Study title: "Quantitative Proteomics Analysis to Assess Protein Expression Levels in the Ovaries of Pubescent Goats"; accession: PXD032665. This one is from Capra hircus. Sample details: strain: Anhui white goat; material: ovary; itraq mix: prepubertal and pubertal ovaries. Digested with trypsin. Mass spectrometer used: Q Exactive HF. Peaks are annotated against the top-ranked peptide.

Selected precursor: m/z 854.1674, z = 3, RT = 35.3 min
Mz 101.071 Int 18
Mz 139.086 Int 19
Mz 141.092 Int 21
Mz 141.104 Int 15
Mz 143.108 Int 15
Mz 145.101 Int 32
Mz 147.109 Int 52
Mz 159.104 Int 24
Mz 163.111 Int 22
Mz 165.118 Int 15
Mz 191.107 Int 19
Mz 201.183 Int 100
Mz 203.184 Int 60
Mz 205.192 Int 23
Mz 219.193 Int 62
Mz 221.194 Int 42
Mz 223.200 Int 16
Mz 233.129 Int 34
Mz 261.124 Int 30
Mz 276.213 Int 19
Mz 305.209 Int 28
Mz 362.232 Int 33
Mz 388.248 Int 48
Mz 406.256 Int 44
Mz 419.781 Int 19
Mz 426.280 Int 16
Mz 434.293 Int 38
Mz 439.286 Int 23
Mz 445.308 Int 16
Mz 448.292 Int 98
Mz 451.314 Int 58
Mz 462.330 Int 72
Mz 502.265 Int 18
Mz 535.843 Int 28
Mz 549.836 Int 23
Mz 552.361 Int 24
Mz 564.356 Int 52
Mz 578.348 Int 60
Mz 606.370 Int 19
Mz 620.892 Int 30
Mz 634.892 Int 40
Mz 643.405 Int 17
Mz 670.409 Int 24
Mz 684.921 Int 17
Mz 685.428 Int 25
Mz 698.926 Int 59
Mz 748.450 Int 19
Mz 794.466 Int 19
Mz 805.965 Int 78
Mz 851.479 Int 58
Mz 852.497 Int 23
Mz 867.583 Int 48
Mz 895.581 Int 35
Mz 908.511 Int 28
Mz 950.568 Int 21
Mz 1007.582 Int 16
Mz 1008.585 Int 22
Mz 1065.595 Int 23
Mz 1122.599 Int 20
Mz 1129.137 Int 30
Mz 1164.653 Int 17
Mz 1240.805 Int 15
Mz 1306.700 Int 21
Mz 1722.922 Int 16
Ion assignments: none made
Rank 1: unassigned
Neutral mass: 2559.480 Da